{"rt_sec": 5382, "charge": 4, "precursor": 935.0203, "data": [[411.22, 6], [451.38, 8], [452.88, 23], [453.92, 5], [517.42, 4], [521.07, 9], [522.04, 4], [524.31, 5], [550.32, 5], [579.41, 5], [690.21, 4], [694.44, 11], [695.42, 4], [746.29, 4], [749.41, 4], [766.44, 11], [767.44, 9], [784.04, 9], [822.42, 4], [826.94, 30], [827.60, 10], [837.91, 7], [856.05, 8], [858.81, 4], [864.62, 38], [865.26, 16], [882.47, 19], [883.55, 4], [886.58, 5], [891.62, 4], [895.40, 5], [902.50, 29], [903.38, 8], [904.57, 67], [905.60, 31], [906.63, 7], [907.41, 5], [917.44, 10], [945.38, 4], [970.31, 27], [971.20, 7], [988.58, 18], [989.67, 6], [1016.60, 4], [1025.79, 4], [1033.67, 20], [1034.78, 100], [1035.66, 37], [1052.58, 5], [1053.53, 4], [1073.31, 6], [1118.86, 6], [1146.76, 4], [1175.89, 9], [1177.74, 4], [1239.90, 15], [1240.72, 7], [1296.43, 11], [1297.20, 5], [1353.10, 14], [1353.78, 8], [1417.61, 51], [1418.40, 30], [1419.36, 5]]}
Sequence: [+304.2071]-TTVETTDPEK[+304.2071]EVEPALELLEPIDQK[+304.2071], very strong
Calculated monoisotopic mass: 3736.0492 Da
Precursor mass error: +0.8 ppm
Intensity explained: 50%
Backbone bonds with an ion: 12 of 24
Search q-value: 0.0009
Protein: Rab GDP dissociation inhibitor alpha (GDI1, P31150)
Precursor neutral mass: 3736.052 Da
Cleavage: one end was not made by the enzyme
Fragment assignments: 451.38 y1+, 452.88 y5++, 517.42 y6++, 579.41 y2+, 694.44 y3+, 695.42 y3+ isotope, 856.05 b10++, 886.58 y5-H2O+, 904.57 y5+, 905.60 y5+ isotope, 970.31 b12++, 1016.60 y6-NH3+, 1033.67 y6+, 1034.78 b13++, 1052.58 b7+, 1053.53 b7+ isotope, 1118.86 b15++, 1146.76 y7+, 1239.90 b17++, 1296.43 b18++, 1353.10 b19++, 1417.61 b20++

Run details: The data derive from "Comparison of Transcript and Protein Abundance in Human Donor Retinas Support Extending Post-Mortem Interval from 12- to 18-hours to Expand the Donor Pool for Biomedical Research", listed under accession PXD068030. The sample was obtained from Homo sapiens. Sample conditions: material: retina (macular punch inferior to fovea); mixed in multiplex: post-mortem interval 12 h and 18 h, 7 donors; fraction: high pH fraction 22% acetonitrile. Digested with trypsin. Instrument: Orbitrap Eclipse; fragmentation: CID. Fragment masses are of low resolution, good to about 0.5 m/z.